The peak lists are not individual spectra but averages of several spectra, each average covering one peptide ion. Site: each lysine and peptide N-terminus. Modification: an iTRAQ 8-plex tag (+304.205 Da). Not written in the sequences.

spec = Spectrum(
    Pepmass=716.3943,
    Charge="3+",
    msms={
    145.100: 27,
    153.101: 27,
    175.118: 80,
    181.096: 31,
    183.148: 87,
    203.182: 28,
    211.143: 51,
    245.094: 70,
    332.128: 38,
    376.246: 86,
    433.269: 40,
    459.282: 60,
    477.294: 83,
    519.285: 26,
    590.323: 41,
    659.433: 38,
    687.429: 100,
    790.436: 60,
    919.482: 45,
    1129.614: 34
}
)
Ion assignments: y(1)+ +R at 175.118 | y(5)+ at 519.285 | y(6)+ +A at 590.323 | y(8)+ +SL at 790.436 | y(9)+ +E at 919.482 | y(11)+ +PL at 1129.614 | b(1)+ +A at 376.246 | b(2)+ +T at 477.294 | b(4)+ +PL at 687.429 | b(2)-H2O+ at 459.282 | a(4)+ at 659.433 | int. PL-CO at 183.148 | int. PL at 211.143 | int. PM[+15.9949] at 245.094 | int. PM[+15.9949]S at 332.128
Peptide candidates:
* ATPLPM[+15.9949]SPLESLASSAVR (confidence 0.99)
Mods: oxidation on M6; Molecular formula: C86[13C]7H159N24[15N]O30S; Calculated mass: 2146.1611 Da; Share of listed intensity explained: 85%; Cleavages seen: 9 of 17

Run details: Biological source: Arabidopsis thaliana. MS2 fragmentation method: HCD.